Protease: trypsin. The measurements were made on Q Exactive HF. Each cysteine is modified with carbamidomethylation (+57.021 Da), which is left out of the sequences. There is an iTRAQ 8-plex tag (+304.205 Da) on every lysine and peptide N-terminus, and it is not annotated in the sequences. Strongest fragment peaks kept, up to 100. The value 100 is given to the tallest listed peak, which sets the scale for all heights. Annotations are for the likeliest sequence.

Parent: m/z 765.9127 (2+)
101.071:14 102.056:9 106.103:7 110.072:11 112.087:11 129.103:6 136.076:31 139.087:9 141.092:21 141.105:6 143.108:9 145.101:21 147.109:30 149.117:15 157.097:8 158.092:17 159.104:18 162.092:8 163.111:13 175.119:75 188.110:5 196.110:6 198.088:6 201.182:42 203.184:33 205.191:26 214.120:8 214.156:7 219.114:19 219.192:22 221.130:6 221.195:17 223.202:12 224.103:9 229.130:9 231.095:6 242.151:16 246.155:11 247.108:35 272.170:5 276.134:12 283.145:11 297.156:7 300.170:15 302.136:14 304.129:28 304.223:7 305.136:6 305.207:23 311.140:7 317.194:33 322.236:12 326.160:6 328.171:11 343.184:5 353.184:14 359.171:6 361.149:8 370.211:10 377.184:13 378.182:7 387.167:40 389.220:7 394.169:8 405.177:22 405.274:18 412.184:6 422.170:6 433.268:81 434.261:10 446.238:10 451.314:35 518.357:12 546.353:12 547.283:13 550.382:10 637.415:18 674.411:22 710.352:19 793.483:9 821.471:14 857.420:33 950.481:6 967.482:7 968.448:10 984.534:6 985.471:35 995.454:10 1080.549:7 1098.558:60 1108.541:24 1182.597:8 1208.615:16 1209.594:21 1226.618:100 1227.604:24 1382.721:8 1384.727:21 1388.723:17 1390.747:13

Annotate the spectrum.
ion	m/z
y1 +R	175.12
y2 +A	246.16
y3 +A	317.19
y4 +E	446.24
y5 +T	547.28
y6 +Y	710.35
y7 +F	857.42
y8 +Q	985.47
y9 +L	1098.56
b1 +Q	433.27
b2 +L	546.35
b3 +Q	674.41
b4 +F	821.47
b5 +Y	984.53
y1-NH3	158.09
y2-NH3	229.13
y3-NH3	300.17
y8-H2O	967.48
y8-NH3	968.45
y9-H2O	1080.55
a1	405.27
a2	518.36
a4	793.48
int(TEA)	302.14
int(LQF)	389.22
int(FYT)	412.18
Imm-Q	101.07
Imm-E	102.06
Imm-R-NH3	112.09
Imm-Y	136.08

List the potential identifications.
QLQFYTEAAR
Posterior probability: 0.99